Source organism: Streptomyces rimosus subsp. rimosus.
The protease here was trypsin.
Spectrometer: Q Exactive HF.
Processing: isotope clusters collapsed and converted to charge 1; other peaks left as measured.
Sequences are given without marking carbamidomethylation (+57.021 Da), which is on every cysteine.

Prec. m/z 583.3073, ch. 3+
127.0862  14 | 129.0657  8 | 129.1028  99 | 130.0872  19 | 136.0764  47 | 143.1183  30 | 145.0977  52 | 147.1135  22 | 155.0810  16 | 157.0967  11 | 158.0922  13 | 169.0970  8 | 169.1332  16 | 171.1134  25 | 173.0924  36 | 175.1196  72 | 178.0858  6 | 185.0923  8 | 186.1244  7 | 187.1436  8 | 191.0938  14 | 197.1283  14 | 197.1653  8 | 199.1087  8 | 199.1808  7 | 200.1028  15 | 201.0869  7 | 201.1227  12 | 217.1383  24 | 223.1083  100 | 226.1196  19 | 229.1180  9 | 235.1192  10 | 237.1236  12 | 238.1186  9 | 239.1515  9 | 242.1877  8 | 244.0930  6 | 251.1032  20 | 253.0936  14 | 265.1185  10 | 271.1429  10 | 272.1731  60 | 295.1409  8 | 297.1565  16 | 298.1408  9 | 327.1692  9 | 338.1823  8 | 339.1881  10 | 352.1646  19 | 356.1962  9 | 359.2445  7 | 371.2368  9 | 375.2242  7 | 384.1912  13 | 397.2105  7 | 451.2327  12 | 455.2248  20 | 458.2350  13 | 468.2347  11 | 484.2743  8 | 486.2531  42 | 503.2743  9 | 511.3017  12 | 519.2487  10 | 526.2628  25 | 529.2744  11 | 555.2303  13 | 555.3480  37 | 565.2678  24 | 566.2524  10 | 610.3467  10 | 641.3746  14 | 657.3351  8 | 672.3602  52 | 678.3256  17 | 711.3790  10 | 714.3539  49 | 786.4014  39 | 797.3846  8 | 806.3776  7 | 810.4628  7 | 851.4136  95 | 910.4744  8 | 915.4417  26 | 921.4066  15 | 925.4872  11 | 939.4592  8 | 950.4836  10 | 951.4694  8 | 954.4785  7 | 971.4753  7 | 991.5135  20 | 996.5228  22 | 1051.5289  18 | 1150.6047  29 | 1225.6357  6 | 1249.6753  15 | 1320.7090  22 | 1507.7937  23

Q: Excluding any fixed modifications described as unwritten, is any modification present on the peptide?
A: No modification to report.

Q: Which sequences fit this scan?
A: TAGPTAVVTVHGGAPAADR
Certainty: 98%

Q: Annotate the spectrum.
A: 145.0977 (a2) | 155.0810 (b2-H2O) | 158.0922 (y1-NH3) | 173.0924 (b2) | 175.1196 (y1) | 226.1196 (internal AGP) | 297.1565 (internal GAPA) | 327.1692 (b4) | 338.1823 (internal TVH) | 526.2628 (y11++) | 529.2744 (y5) | 657.3351 (y7) | 711.3790 (y15++) | 714.3539 (y8) | 851.4136 (y9) | 950.4836 (y10) | 1051.5289 (y11) | 1150.6047 (y12) | 1249.6753 (y13) | 1320.7090 (y14)

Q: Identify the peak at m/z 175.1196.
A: m/z 175.1196 is assigned as y1, that is, the last residue (R), charge 1+.